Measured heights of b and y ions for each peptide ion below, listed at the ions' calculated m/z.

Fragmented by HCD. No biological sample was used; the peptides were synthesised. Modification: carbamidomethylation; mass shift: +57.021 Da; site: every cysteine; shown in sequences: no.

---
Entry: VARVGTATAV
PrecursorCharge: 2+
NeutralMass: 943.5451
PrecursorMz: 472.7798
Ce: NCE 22
mass_to_charge: [118.086, 171.113, 189.123, 290.171, 327.214, 328.198, 361.208, 378.722, 414.240, 426.282, 483.304, 584.352, 618.346, 655.389, 756.436, 774.447, 827.473, 845.484]
y: [37, 7, 70, 15, 7, 3, 4, 45, 100, 4, 3, 8, 4, 34, 95, 5, 81, 4]
assignment: ["y1", "b2", "y2", "y3", "b3", "b7²⁺", "y4", "b8²⁺", "b9²⁺", "b4", "b5", "b6", "y7", "b7", "b8", "y8", "b9", "y9"]

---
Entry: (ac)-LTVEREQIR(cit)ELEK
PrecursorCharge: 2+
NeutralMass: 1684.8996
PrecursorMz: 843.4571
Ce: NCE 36
mass_to_charge: [147.113, 257.150, 276.155, 356.218, 389.239, 449.735, 518.282, 641.362, 770.404, 898.463, 1011.547, 1168.632, 1297.675]
y: [86, 36, 75, 7, 69, 7, 75, 24, 31, 86, 100, 7, 45]
assignment: ["y1", "b2", "y2", "b3", "y3", "b7²⁺", "y4", "b5", "b6", "b7", "b8", "b9", "b10"]

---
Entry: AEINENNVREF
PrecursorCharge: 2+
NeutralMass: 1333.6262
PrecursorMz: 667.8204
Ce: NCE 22
mass_to_charge: [166.086, 201.087, 295.129, 314.171, 428.214, 451.230, 511.239, 520.760, 550.298, 557.257, 567.781, 585.281, 632.302, 664.341, 671.299, 778.384, 785.342, 884.411, 907.427, 1021.470, 1040.512, 1134.554, 1169.555]
y: [4, 63, 9, 23, 13, 64, 14, 9, 21, 18, 91, 29, 6, 24, 5, 56, 6, 17, 45, 100, 19, 33, 4]
assignment: ["y1", "b2", "y2", "b3", "b4", "y3", "y8²⁺", "b9²⁺", "y4", "b5", "y9²⁺", "b10²⁺", "y10²⁺", "y5", "b6", "y6", "b7", "b8", "y7", "y8", "b9", "y9", "b10"]

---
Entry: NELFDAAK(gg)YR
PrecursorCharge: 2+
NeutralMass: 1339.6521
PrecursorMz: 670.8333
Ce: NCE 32
mass_to_charge: [175.119, 244.093, 338.182, 357.177, 492.749, 504.245, 549.291, 580.320, 613.812, 651.357, 690.309, 722.394, 837.421, 984.490, 1097.574]
y: [8, 70, 11, 27, 1, 1, 1, 12, 2, 20, 1, 43, 69, 100, 34]
assignment: ["y1", "b2", "y2", "b3", "y7²⁺", "b4", "y8²⁺", "y3", "y9²⁺", "y4", "b6", "y5", "y6", "y7", "y8"]

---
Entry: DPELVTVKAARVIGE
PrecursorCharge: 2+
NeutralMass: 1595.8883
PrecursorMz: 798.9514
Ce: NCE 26
mass_to_charge: [213.087, 342.130, 455.214, 522.314, 554.282, 571.848, 573.336, 590.838, 628.390, 640.372, 644.373, 655.330, 692.912, 696.914, 715.410, 725.425, 741.438, 754.398, 843.505, 942.573, 953.530, 1043.621, 1142.689, 1255.773]
y: [3, 22, 24, 4, 18, 6, 4, 4, 12, 8, 7, 7, 6, 20, 17, 4, 100, 3, 21, 8, 2, 22, 11, 2]
assignment: ["b2", "b3", "b4", "y10²⁺", "b5", "y11²⁺", "y5", "b11²⁺", "y12²⁺", "b12²⁺", "y6", "b6", "y13²⁺", "b13²⁺", "y7", "b14²⁺", "y14²⁺", "b7", "y8", "y9", "b9", "y10", "y11", "y12"]

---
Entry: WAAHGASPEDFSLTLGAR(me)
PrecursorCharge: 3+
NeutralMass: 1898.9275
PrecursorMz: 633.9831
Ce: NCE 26
mass_to_charge: [189.135, 258.124, 260.172, 266.166, 317.193, 322.708, 366.224, 430.277, 439.758, 454.206, 466.220, 511.720, 523.241, 531.325, 585.254, 594.278, 610.320, 628.770, 644.409, 681.310, 731.441, 792.378, 878.509, 907.406, 993.536, 1022.433, 1169.501, 1256.533, 1369.617]
y: [6, 3, 6, 1, 59, 3, 1, 45, 1, 5, 4, 36, 1, 100, 19, 6, 6, 19, 46, 21, 55, 1, 9, 12, 8, 38, 9, 9, 1]
assignment: ["y1", "b2", "y2", "y5²⁺", "y3", "y6²⁺", "y7²⁺", "y4", "y8²⁺", "b9²⁺", "b4", "b10²⁺", "b5", "y5", "b11²⁺", "b6", "y11²⁺", "b12²⁺", "y6", "b7", "y7", "b15²⁺", "y8", "b9", "y9", "b10", "b11", "b12", "b13"]

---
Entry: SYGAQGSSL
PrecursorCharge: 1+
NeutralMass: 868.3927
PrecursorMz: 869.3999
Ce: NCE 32
mass_to_charge: [219.134, 251.103, 308.124, 379.161, 491.246, 507.220, 562.283, 564.241, 619.305, 651.273]
y: [9, 46, 100, 46, 31, 15, 7, 9, 8, 7]
assignment: ["y2", "b2", "b3", "b4", "y5", "b5", "y6", "b6", "y7", "b7"]